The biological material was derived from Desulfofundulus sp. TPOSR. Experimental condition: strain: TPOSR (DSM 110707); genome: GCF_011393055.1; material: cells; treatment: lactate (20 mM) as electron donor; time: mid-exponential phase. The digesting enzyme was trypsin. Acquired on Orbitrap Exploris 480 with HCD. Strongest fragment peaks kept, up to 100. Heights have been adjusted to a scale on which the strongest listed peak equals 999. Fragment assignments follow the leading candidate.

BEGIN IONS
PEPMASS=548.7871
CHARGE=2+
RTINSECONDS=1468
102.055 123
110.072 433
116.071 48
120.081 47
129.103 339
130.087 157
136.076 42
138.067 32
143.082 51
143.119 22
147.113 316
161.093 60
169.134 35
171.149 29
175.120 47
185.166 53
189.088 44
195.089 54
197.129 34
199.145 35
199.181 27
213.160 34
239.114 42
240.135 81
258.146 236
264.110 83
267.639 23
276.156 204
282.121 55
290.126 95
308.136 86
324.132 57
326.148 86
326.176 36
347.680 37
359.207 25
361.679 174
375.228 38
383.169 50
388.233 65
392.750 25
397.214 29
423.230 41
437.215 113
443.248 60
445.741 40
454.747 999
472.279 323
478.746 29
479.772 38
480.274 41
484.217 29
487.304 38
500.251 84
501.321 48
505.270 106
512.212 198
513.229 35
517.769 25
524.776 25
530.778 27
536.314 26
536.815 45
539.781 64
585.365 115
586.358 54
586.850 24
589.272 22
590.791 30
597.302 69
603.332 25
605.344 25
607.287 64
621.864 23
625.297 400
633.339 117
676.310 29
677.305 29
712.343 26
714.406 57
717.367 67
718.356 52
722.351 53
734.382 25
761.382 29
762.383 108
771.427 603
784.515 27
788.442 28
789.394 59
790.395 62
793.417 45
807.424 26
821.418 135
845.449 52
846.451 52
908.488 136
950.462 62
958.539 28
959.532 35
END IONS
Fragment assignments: imm(E) = 102.055 | imm(H) = 110.072 | y1-H2O = 129.103 | y1-NH3 = 130.087 | y1 = 147.113 | a2 = 161.093 | internal-PV-CO = 169.134 | b2 = 189.088 | internal-HG = 195.089 | internal-PV = 197.129 | internal-TH = 239.114 | y2-H2O = 258.146 | y2 = 276.156 | b3-H2O = 308.136 | internal-HGE = 324.132 | b3 = 326.148 | b7++ = 361.679 | y3 = 375.228 | b4 = 383.169 | internal-HGEL = 437.215 | y8-H2O++ = 445.741 | y8++ = 454.747 | y4 = 472.279 | a5 = 484.217 | y9++ = 505.270 | b5 = 512.212 | precursor-H2O++ = 539.781 | y5 = 585.365 | a6 = 597.302 | b6-H2O = 607.287 | b6 = 625.297 | y6 = 714.406 | b7 = 722.351 | y7 = 771.427 | b8 = 821.418 | y8 = 908.488 | b9 = 950.462
Candidate: STHGELPVEK
Certainty: secure
Modified residues: none
Molecular formula: C47H77N13O17
Theoretical neutral mass: 1095.5560 Da
Explained intensity: 70%
Bonds covered: 9 of 9
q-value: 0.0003
Protein: sulfate adenylyltransferase (SAMN02745219_03055, A0A1M6L4S9)
Location: 212-221
Measured neutral mass: 1095.560 Da
Cleavage: one end was not made by the enzyme